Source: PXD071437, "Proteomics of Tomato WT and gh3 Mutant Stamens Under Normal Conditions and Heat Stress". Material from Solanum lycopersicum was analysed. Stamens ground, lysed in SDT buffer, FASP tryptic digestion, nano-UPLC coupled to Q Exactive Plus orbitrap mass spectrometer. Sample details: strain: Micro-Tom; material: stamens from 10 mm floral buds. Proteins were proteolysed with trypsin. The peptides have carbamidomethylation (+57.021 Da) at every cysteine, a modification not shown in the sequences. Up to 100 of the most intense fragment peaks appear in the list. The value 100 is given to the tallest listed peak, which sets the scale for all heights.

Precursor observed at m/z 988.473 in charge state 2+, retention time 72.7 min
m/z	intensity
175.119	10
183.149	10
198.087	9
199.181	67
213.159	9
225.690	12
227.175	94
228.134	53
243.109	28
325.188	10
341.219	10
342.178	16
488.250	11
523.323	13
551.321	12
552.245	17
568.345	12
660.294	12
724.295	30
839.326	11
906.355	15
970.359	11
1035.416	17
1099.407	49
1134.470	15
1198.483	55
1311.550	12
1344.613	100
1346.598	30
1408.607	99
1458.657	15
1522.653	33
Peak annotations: 175.119 y1 | 552.245 y4 | 724.295 y6 | 839.326 y7 | 970.359 y8 | 1099.407 y9 | 1198.483 y10 | 1311.550 y11 | 1408.607 y12 | 1522.653 y13 | 227.175 b2 | 568.345 b5 | 488.250 y4-CH4SO | 660.294 y6-CH4SO | 1134.470 y10-CH4SO | 1344.613 y12-CH4SO | 1458.657 y13-CH4SO | 551.321 b5-NH3 | 199.181 a2 | 213.159 internal-IV | 228.134 internal-VQ | 243.109 internal-QN | 325.188 internal-NPI | 341.219 internal-IVQ | 342.178 internal-VQN
Peptide matches:
- IIVQNPIVEMDGDEM[Oxidation]TR, 65%
- ILVQNPIVEMDGDEM[Oxidation]TR, 35%